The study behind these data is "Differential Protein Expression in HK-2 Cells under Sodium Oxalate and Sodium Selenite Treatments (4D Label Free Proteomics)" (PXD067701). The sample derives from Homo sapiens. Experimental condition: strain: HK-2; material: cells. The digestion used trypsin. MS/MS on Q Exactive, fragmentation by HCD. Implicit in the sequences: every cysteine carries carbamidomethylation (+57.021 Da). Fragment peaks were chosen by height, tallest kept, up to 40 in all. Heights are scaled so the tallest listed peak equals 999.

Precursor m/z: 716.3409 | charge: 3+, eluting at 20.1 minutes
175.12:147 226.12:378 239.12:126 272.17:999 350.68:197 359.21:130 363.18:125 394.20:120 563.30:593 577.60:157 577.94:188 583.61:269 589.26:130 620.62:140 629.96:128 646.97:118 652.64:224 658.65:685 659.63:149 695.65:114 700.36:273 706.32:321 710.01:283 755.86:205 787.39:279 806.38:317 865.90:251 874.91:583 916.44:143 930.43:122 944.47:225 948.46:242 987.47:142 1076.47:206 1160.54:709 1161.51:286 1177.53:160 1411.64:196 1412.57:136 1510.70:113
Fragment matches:
ion	m/z
y1 +R	175.12
y2 +P	272.17
y3 +S	359.21
y5 +GF	563.30
y6 +H	700.36
y6^2	350.68
y7 +S	787.39
y7^2	394.20
y8 +E	916.44
y9 +C	1076.47
y10 +T	1177.53
y10^2	589.26
y12 +SF	1411.64
y12^2	706.32
y13 +V	1510.70
y13^2	755.86
y14^2 +T	806.38
y15^2 +H	874.91
y17^2 +PQ	987.47
y15-18^2	865.90
y16-17^2	930.43
precursor-18^3	710.01
int(PQ)	226.12
int(HT)	239.12
int(PQH)	363.18
Top hit: ATPQHTVSFTCESHGFSPR isolated at M+1
ID confidence: highly likely
Formula: C92H136N28O30S
Calculated mass: 2144.9698 Da
Bond coverage: 14 of 18
Neutral mass: 2146.001 Da (M+1 peak)